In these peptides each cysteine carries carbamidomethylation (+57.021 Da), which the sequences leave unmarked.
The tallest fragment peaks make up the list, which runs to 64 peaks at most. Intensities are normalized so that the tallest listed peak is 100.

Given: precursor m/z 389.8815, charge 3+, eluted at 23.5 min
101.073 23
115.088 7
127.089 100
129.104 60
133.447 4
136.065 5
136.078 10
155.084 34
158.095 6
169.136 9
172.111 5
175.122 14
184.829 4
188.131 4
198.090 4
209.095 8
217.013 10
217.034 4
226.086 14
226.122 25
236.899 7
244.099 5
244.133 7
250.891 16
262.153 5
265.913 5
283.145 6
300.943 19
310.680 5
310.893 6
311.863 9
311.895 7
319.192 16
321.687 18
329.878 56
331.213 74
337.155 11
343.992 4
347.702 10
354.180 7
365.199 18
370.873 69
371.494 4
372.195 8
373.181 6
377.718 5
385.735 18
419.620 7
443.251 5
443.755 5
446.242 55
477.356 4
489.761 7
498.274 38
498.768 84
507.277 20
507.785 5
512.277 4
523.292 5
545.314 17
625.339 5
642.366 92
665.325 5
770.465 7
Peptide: GPQDKPVN(deam)GVR - secure, 99%
Modified residues: deamidation on N8; Calculated mass: 1166.6044 Da; Share of listed intensity explained: 65%; Bonds covered: 9 of 10; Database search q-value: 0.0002; Protein match: Peptidyl-prolyl cis-trans isomerase (CKN69_05290, A0A2R8A264); Protein positions: 179-189; Organism: Carnobacterium divergens; Precursor neutral mass: 1166.623 Da; Stretches of unproven order: G9-V10
Fragment matches: 101.073: imm. Q | 127.089: a2 | 155.084: b2 | 158.095: y1-NH3 | 175.122: y1 | 226.122: int(PQ) | 244.133: int(DK) | 283.145: b3 | 321.687: y6++ | 331.213: y3 | 370.873: y10+++ | 372.195: int(QDK) | 385.735: y7++ | 443.251: y8++ | 443.755: y8++ isotope | 446.242: y4 | 498.274: y9-H2O++ | 498.768: y9-NH3++ | 507.277: y9++ | 545.314: y5 | 625.339: y6-NH3 | 642.366: y6 | 770.465: y7

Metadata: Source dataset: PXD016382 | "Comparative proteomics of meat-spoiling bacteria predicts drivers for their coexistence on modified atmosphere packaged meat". The sample was digested using trypsin. Acquired on Q Exactive HF-X with HCD.